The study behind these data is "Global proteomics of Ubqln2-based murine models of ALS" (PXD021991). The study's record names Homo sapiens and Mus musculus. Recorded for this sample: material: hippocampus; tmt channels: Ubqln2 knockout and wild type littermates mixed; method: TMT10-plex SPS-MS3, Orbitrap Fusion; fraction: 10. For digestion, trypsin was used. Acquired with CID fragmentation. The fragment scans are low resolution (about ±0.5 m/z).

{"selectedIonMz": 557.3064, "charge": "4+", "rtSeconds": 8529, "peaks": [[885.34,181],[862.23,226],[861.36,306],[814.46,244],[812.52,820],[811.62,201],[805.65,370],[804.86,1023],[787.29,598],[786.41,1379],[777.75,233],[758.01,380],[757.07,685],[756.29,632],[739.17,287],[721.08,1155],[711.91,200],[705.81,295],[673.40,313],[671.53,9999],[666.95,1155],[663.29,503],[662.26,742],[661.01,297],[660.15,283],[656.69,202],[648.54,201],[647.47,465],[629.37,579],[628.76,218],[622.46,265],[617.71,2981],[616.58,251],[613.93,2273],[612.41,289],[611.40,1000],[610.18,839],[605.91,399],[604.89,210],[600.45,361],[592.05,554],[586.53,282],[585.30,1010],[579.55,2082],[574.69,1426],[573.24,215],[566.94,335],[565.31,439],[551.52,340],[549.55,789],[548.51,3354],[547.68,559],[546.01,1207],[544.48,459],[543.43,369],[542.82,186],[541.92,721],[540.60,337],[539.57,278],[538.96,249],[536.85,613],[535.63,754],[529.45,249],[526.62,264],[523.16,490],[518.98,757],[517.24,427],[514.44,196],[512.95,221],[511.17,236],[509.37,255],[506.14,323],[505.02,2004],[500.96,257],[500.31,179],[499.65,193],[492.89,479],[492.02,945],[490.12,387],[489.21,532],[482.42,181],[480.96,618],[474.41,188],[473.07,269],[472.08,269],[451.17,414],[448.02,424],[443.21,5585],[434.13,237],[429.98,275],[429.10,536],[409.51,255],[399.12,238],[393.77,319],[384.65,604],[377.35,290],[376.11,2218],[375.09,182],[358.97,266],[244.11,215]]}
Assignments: 376.11 is y(1)+ +K[+229.1629], 505.02 is y(2)+ +E, 613.93 is y(8)++, 671.53 is y(9)++ +D, 721.08 is y(10)++ +V, 585.30 is b(3)+ +[+229.1629]-ELL, 786.41 is b(5)+ +SN, 804.86 is b(12)++, 812.52 is y(12)-H2O++, 443.21 is b(6)++ or y(5)++, 506.14 is y(2)+ isotope, 787.29 is b(5)+ isotope
Ranked matches:
1) [+229.1629]-ELLSNVDQDVHELEK[+229.1629], 0.99
Modified residues: a TMT 6/10/11-plex tag on the N-terminus and a TMT 6/10/11-plex tag on K15; Elemental formula: C91[13C]8H162N22[15N]2O33; Monoisotopic mass: 2225.1945 Da; Mass error: +0.9 ppm; Explained intensity: 40%; Bonds covered: 7 of 14; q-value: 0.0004; From protein: Rho guanine nucleotide exchange factor 2 (Arhgef2, Q60875); Residues: 425-439; Order not fixed by the main ion series: E1-L3, S4-N5, Q8-E12